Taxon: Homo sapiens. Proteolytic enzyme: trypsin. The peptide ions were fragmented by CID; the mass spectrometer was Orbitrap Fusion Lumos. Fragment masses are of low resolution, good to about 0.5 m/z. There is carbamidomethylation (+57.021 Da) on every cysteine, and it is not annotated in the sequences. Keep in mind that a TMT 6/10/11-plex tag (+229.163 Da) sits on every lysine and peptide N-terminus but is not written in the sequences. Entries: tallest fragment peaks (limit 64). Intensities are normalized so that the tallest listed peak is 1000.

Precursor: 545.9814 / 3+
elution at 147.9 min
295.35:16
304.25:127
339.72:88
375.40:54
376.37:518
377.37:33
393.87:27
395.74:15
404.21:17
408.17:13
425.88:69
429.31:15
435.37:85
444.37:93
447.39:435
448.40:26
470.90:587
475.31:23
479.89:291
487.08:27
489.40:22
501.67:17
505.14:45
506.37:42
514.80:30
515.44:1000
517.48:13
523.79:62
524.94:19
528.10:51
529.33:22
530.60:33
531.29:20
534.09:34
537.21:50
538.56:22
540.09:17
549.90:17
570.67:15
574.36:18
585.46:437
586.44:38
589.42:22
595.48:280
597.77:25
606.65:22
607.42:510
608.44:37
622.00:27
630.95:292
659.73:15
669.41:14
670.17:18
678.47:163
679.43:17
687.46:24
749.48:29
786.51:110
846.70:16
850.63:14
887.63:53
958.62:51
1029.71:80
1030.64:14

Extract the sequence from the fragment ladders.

Precursor (3+) at m/z 545.9814: neutral mass 1634.922 Da.

y series, C-terminal end first, starting from the mass of water plus a proton (19.018):
y1 376.37: +357.35 = K(+229.16)
y2 447.39: +71.02 = A
y3 607.42: +160.03 = C(+57.02)
y4 678.47: +71.05 = A
y5 749.48: +71.01 = A
Whole peptide (MH+) minus the last y ion: 886.45 = a gap, not read here

Here is the b series, read from the N-terminus and starting from a proton (1.007):
b? 687.46: +686.45 = a gap, not read here
b? 786.51: +99.05 = V
b? 887.63: +101.12 = T
b? 958.62: +70.99 = A
b? 1029.71: +71.09 = A
Gap from the last b ion to MH+ - H2O: 588.21 = a gap, not read here

So far the sequence reads <gap 686.45>VTAACAK, with masses in place of the unread parts.

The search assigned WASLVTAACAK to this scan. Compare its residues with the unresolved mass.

Gap 686.45 -> (tmt)-WASL (686.395)
Calculated mass 1634.922 Da; observed 1634.922 Da.

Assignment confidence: high, 99%
Peaks accounted for:
- y3 2+, 304.25
- y4 2+, 339.72
- y5 2+, 375.40
- y1, 376.37
- y1 isotope, 377.37
- b5 2+, 393.87
- y6 2+, 425.88
- b6-H2O 2+, 435.37
- b6 2+, 444.37
- y2, 447.39
- y2 isotope, 448.40
- b7-H2O 2+, 470.90
- y7 2+, 475.31
- b7 2+, 479.89
- b8 2+, 515.44
- y3-H2O, 589.42
- b9 2+, 595.48
- y3, 607.42
- y3 isotope, 608.44
- b10-H2O 2+, 622.00
- b10 2+, 630.95
- y4, 678.47
- y4 isotope, 679.43
- b4, 687.46
- y5, 749.48
- b5, 786.51
- b6, 887.63
- b7, 958.62
- b8, 1029.71
- b8 isotope, 1030.64